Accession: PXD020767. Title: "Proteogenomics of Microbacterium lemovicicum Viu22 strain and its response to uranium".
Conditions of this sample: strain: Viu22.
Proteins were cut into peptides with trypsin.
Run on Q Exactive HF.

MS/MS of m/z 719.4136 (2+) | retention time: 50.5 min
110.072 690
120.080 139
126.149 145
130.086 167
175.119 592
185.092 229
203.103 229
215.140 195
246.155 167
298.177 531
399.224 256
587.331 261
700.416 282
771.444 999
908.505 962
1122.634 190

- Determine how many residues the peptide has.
  The peptide has 13 residues.

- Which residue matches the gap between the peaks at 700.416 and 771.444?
  Here the gap is 71.028, a match for alanine (A) with its residue mass of 71.037.

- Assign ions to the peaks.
  175.119 y1 +R
587.331 y5
700.416 y6 +I
771.444 y7 +A
908.505 y8 +H
1122.634 y10 +TL
203.103 b2 +TT
185.092 b2-H2O
298.177 b3-H2O
399.224 b4-H2O
215.140 int(TL)
110.072 imm H

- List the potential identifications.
  TTLTLHAIANVQR
Chance of being right: 99%

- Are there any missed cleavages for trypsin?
  Zero missed sites.

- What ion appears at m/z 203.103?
  m/z 203.103 is b2: the first 2 residues (TT), charge 1+.